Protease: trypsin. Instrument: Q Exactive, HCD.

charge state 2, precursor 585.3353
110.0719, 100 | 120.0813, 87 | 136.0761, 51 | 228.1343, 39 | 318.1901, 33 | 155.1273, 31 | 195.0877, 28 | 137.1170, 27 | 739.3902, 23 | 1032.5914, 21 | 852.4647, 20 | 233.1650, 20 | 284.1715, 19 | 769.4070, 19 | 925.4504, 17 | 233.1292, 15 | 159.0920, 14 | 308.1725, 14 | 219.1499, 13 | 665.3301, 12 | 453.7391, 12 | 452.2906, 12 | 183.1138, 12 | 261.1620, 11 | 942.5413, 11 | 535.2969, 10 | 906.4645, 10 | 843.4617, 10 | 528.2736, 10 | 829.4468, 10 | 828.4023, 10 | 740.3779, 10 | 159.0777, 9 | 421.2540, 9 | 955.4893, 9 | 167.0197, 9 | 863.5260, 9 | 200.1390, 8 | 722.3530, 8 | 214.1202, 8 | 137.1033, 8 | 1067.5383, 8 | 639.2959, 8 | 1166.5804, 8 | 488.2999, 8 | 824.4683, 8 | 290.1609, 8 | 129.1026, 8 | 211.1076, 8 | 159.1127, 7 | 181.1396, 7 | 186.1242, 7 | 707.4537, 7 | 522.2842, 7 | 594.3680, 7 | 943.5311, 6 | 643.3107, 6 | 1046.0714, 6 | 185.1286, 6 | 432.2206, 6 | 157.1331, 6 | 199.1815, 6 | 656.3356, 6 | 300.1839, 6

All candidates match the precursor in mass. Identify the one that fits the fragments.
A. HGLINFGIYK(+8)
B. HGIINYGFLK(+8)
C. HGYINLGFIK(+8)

A

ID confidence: 0.90
Ion assignments: H immonium = 110.0719 | F immonium = 120.0813 | Y immonium = 136.0761 | internal IN = 228.1343 | y2 = 318.1901 | y1 = 155.1273 | b2 = 195.0877 | y1-H2O = 137.1170 | b7 = 739.3902 | y9 = 1032.5914 | b8 = 852.4647 | b3 = 308.1725 | b6-NH3 = 665.3301 | b5 = 535.2969 | b4 = 421.2540 | internal IN-CO = 200.1390 | b7-NH3 = 722.3530 | y4 = 488.2999 | b3-H2O = 290.1609 | internal INFG = 432.2206